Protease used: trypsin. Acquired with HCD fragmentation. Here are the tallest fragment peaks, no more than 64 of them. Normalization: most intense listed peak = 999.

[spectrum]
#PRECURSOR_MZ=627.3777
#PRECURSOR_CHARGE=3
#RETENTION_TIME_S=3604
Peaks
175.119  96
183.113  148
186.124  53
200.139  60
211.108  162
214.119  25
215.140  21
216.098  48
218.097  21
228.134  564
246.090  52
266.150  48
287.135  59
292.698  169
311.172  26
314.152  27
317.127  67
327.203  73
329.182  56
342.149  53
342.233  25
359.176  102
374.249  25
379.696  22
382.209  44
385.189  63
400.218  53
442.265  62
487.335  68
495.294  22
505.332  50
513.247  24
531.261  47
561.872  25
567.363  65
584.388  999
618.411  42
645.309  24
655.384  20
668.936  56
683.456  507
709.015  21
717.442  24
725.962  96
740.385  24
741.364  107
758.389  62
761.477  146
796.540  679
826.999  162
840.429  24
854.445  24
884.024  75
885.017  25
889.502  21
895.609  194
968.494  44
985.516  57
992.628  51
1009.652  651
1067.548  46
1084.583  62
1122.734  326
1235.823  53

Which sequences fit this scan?
LNMANTLINVIVPLAKR (99%)

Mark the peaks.
y1	175.119
y3	374.249
y4	487.335
y5	584.388
y5(2+)	292.698
y6	683.456
y6(2+)	342.233
y7	796.540
y8	895.609
y9	1009.652
y9(2+)	505.332
y10	1122.734
y10(2+)	561.872
y11	1235.823
y11(2+)	618.411
y12(2+)	668.936
y13(2+)	725.962
y14(2+)	761.477
y15(2+)	826.999
y16(2+)	884.024
b2	228.134
b3	359.176
b6	645.309
b7	758.389
b9	985.516
b10	1084.583
y5-17	567.363
y9-17	992.628
y13-17(2+)	717.442
b2-17	211.108
b3-17	342.149
b7-17	741.364
b8-17	854.445
b9-17	968.494
b10-17	1067.548
a2	200.139
internal-NV-28	186.124
internal-NV	214.119
internal-TL	215.140
internal-NT	216.098
internal-NM-28	218.097
internal-NM	246.090
internal-ANT	287.135
internal-NTL-18	311.172
internal-NMA	317.127
internal-INV	327.203
internal-NTL	329.182
internal-ANTL	400.218
internal-NTLI	442.265

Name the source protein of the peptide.
Chondroitin sulfate N-acetylgalactosaminyltransferase 1 (CSGALNACT1, Q8TDX6), residues 256 to 272.